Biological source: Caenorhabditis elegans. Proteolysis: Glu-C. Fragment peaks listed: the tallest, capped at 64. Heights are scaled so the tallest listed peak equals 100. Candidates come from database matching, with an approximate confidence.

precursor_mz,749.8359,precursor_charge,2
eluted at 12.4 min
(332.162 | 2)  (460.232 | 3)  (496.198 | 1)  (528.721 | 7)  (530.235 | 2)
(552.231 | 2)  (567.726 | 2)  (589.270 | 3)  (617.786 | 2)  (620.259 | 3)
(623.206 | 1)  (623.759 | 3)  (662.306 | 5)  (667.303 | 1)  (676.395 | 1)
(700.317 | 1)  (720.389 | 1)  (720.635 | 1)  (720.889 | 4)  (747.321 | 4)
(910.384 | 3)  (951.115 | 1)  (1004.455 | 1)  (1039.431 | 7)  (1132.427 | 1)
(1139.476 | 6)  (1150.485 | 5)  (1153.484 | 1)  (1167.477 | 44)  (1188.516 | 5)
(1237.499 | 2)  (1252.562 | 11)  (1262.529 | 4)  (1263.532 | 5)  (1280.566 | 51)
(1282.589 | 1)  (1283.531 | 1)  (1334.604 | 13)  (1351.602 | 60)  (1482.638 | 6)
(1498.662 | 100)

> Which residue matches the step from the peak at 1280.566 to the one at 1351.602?
With a residue mass of 71.037, alanine (A) matches the gap of 71.036.

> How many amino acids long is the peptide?
Its length is 12 residues.

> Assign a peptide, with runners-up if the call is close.
NNM[+15.9949]RSQYEQLAE
Assignment confidence: 0.99

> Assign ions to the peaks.
- y4, 460.23
- b11-H2O^2+, 667.30
- b6, 747.32
- b7, 910.38
- b8, 1039.43
- b9, 1167.48
- y10-H2O, 1252.56
- b10-NH3, 1263.53
- b10, 1280.57
- b11, 1351.60
- p, 1498.66

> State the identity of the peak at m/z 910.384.
m/z 910.384, ion b7, the first 7 residues (NNMRSQY), charge 1+.

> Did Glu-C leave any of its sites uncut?
missed=1; after E8.

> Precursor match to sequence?
Error +3.6 ppm vs. calculated m/z 749.8332.